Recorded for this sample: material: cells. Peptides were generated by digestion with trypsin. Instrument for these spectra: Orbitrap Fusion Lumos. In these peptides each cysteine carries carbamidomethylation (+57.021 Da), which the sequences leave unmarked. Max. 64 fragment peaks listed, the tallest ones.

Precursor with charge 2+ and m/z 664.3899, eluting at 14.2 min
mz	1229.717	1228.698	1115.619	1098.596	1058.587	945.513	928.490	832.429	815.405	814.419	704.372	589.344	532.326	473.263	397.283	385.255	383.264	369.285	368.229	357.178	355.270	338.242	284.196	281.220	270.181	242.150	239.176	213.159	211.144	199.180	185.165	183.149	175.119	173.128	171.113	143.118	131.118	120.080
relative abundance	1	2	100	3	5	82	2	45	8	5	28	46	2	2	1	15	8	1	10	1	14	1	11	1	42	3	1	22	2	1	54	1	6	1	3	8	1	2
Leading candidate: VIGILQDGFPIR
Conf.: 0.99
PTMs: none
Elemental formula: C62H102N16O16
Precursor error: -0.5 ppm
Neutral mass: 1326.765 Da
Order not fixed by the main ion series: P10-I11
Fragment ions: 1115.62 [y10] | 945.51 [y8] | 185.17 [a2] | 589.34 [y5] | 832.43 [y7] | 270.18 [b3] | 704.37 [y6] | 213.16 [b2] | 385.26 [y3] | 355.27 [a4] | 284.20 [int(IGI)] | 368.23 [y3-NH3] | 383.26 [b4] | 143.12 [int(IG-CO)] | 815.41 [y7-NH3] | 175.12 [y1] | 814.42 [y7-H2O] | 242.15 [int(LQ)] | 171.11 [int(IG)] | 1098.60 [y10-NH3] | 532.33 [y4] | 1228.70 [y11] | 928.49 [y8-NH3] | 473.26 [y8^2] | 211.14 [int(PI)] | 120.08 [Imm-F] | 397.28 [int(IGIL)] | 357.18 [int(LQD)] | 183.15 [int(PI-CO)]